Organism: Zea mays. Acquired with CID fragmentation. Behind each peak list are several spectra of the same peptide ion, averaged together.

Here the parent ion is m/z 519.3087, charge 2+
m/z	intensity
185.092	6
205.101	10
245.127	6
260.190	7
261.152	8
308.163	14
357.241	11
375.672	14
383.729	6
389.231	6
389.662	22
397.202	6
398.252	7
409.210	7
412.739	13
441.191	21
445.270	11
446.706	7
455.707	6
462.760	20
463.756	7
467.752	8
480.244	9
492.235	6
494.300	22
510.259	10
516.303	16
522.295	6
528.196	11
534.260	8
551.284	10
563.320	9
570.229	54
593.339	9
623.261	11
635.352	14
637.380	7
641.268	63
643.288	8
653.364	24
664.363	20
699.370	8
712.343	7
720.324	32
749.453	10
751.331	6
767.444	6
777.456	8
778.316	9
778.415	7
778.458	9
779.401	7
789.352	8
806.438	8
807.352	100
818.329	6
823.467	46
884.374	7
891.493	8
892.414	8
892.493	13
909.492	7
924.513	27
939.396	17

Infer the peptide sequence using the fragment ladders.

Neutral mass 1036.603 Da (precursor m/z 519.3087, 2+).

y ions in order from the C-terminus, measured from water plus a proton (19.018):
y2 261.152: +242.134 = maybe E + L/I, or K + N; order not shown
y4 445.270: +184.118 = maybe A + L/I; order not shown
y5 516.303: +71.033 = A
y6 653.364: +137.061 = H
y8 823.467: +170.103 = maybe A + V, or G + L/I; order not shown
y9 924.513: +101.046 = T
Taking the last y ion from MH+ leaves 113.10 = L/I

b series, reading in from the N-terminus, initial value a proton (1.007):
b ion 522.295: +521.288 = a gap of unknown composition
b ion 593.339: +71.044 = A
b ion 664.363: +71.024 = A
b ion 777.456: +113.093 = L/I
b ion 891.493: +114.037 = N
What remains between the final b ion and the whole peptide (MH+, less water)? 128.11 = K

From these steps alone: LT(170.103 Da)HAALNK. Any L could be I.

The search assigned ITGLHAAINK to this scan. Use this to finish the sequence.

GL accounts for the 170.103 gap (calc. 170.106).
Peptide mass: 1036.603 Da (calculated).

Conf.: 0.99
Annotated peaks:
m/z 261.15: y(2)
m/z 308.16: int. GLH
m/z 383.73: y(7)++
m/z 389.23: b(8)++
m/z 409.21: int. TGLH
m/z 445.27: y(4)
m/z 462.76: y(9)++
m/z 494.30: a(5)
m/z 516.30: y(5)
m/z 522.30: b(5)
m/z 593.34: b(6)
m/z 653.36: y(6)
m/z 664.36: b(7)
m/z 749.45: a(8)
m/z 777.46: b(8)
m/z 806.44: y(8)-NH3
m/z 823.47: y(8)
m/z 891.49: b(9)
m/z 924.51: y(9)